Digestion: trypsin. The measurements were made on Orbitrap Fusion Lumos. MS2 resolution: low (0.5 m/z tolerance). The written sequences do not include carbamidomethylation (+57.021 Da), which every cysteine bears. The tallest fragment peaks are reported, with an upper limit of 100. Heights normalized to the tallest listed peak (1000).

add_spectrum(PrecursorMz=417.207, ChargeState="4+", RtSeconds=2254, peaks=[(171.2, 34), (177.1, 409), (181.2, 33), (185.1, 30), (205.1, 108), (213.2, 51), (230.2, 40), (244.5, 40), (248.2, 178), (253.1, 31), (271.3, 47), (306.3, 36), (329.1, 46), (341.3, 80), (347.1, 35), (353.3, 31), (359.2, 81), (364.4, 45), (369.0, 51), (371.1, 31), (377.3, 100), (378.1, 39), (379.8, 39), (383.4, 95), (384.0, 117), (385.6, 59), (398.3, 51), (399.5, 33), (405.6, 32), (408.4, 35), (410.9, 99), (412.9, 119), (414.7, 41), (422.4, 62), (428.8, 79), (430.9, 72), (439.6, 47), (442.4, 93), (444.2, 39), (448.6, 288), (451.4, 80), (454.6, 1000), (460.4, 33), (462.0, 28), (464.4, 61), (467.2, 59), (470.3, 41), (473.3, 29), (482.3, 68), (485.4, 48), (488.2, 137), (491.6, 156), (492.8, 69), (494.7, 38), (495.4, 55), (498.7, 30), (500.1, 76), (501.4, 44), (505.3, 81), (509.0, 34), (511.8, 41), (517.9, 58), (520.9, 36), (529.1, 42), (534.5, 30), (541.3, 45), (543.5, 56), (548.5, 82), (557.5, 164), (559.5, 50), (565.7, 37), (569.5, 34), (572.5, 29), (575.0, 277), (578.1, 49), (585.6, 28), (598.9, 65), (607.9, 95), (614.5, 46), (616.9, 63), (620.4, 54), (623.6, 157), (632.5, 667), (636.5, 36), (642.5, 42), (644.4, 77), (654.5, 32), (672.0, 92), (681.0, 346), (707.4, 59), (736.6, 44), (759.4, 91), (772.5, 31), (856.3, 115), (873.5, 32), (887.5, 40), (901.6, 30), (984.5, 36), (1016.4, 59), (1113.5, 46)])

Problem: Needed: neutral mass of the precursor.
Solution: Mass (neutral) 1664.799 Da, computed as (m/z − 1.00728) × 4.

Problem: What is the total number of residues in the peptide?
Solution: Peptide length = 15 residues.

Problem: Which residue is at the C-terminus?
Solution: Lysine, symbol K.

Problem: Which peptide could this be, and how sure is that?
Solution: GFTPDGRDLSDKETK, probability 99%

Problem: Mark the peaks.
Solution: 177.1 (a2), 205.1 (b2), 230.2 (y2-H2O), 248.2 (y2), 306.3 (b3), 359.2 (y3-H2O), 377.3 (y3), 410.9 (y7 2+), 412.9 (precursor-H2O 4+), 454.6 (y12 3+), 488.2 (y13 3+), 505.3 (y4), 575.0 (y10 2+), 620.4 (y5), 623.6 (y11-H2O 2+), 632.5 (y11 2+), 672.0 (y12-H2O 2+), 681.0 (y12 2+), 707.4 (y6)

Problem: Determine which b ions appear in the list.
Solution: b2 and b3.

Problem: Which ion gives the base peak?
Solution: The signal at m/z 454.6 corresponds to y12 3+, namely the last 12 residues (PDGRDLSDKETK), charge 3+.

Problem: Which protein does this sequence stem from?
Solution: Parvalbumin (PVALB, A0A6J0T480), residues 70 to 84.